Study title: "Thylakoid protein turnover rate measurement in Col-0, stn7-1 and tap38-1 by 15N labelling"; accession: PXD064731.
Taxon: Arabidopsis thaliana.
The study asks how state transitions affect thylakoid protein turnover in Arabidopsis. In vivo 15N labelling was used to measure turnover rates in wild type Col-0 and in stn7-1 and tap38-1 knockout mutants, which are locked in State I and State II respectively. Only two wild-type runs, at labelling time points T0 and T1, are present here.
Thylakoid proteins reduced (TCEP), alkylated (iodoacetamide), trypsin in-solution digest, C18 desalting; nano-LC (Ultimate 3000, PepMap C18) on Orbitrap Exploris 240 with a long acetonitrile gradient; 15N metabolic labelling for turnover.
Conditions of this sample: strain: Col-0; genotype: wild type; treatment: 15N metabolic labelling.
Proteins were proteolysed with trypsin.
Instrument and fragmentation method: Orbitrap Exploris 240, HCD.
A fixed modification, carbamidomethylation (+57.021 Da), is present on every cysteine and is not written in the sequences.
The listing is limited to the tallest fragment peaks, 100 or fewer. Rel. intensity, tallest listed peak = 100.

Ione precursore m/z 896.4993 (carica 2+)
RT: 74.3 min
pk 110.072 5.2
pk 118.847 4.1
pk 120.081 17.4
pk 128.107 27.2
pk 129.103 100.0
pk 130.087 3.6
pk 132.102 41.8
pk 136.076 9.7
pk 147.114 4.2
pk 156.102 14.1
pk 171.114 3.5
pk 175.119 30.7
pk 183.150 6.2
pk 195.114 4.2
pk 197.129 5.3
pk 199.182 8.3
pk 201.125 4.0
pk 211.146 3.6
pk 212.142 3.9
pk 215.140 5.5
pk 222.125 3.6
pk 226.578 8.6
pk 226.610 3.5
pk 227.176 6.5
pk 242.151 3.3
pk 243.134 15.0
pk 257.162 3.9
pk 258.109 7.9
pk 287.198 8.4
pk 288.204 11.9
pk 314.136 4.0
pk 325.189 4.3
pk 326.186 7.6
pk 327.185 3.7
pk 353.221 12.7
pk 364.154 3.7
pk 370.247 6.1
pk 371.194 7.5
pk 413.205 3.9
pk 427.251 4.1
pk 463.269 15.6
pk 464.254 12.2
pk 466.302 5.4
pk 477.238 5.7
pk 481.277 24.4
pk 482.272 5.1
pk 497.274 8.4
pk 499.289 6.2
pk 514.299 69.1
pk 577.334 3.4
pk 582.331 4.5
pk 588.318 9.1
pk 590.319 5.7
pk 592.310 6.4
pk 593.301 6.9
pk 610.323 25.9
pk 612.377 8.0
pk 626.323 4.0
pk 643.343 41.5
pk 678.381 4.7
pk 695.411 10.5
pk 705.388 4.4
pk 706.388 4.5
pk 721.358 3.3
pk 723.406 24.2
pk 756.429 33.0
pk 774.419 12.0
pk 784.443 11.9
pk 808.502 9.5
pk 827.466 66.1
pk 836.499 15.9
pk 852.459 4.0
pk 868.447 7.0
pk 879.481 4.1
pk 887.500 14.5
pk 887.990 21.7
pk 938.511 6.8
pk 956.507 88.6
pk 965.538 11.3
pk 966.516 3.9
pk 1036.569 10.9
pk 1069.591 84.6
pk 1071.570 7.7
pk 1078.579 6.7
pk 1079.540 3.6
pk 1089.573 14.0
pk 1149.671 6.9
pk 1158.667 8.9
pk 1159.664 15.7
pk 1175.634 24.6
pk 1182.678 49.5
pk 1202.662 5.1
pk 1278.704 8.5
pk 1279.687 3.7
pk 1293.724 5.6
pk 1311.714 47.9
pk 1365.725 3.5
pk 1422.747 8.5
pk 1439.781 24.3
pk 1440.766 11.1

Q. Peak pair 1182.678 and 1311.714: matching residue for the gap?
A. Gap of 129.036 observed, consistent with residue mass 129.043 for glutamate (E).

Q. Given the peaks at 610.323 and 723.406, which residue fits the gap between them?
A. Here the gap is 113.083, a match for leucine or isoleucine (L/I) with its residue mass of 113.084.

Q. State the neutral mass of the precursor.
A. 1790.984 Da, which is the difference m/z − 1.00728 multiplied by 2.

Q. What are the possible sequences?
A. [Gln->pyro-Glu]-QLKQELLEAIEPLER
Posterior probability: 0.99

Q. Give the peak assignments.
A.
956.51  y8
1069.59  y9
514.30  y4
827.47  y7
1182.68  y10
1311.71  y11
643.34  y5
756.43  y6
175.12  y1
610.32  b5
481.28  b4
1439.78  y12
723.41  b6
887.99  prec-NH3++
836.50  b7
463.27  b4-H2O
243.13  EL internal
887.50  prec-H2O++
353.22  b3
464.25  b4-NH3
784.44  y13++
965.54  b8
1036.57  b9
695.41  a6
808.50  a7
1422.75  y12-NH3
1278.70  b11
497.27  y4-NH3
199.18  LL-CO internal
258.11  QE internal
371.19  QEL internal
593.30  b5-NH3
1149.67  b10
938.51  y8-H2O
227.18  LL internal
592.31  b5-H2O
183.15  PL-CO internal
499.29  LKQE internal
370.25  LKQ internal
1293.72  y11-H2O
215.14  EL-CO internal
197.13  a2
582.33  a5
706.39  b6-NH3
705.39  b6-H2O
626.32  y5-NH3
257.16  KQ internal
211.15  PL internal

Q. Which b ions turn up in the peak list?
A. b3, b4, b5, b6, b7, b8, b9, b10 and b11.

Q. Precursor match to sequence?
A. theoretical_mz=896.4962; error=+3.5 ppm.

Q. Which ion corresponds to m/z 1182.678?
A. That peak, m/z 1182.678, is y10: the last 10 residues (LLEAIEPLER), charge 1+.